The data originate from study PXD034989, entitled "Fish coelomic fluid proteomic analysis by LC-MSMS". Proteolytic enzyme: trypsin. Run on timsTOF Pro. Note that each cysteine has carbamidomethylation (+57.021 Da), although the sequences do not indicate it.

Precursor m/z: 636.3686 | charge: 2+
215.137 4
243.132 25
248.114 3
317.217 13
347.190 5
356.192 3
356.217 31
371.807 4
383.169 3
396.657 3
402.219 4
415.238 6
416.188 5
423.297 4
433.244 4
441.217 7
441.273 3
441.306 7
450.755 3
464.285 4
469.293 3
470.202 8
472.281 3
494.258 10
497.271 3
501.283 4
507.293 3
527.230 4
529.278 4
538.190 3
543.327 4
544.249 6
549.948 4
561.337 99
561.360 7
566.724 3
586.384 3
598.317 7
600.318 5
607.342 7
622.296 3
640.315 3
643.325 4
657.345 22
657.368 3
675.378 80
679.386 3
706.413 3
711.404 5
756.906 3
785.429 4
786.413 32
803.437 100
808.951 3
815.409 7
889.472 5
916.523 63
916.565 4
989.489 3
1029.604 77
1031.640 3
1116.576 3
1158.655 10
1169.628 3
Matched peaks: 215.137: a2, 243.132: b2, 317.217: y3, 356.192: int IQN, 356.217: b3, 402.219: y7++, 416.188: int NPFG, 464.285: y4, 561.337: y5, 675.378: y6, 711.404: b6, 786.413: y7-NH3, 803.437: y7, 916.523: y8, 1029.604: y9, 1158.655: y10
Proposed peptide: LELIQNPFGLK - very high
Mods: none
Calculated monoisotopic mass: 1270.7285 Da
Mass error: -4.6 ppm
Explained intensity: 71%
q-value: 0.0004
Precursor neutral mass: 1270.723 Da
Residues whose order the peaks leave open: G9-K11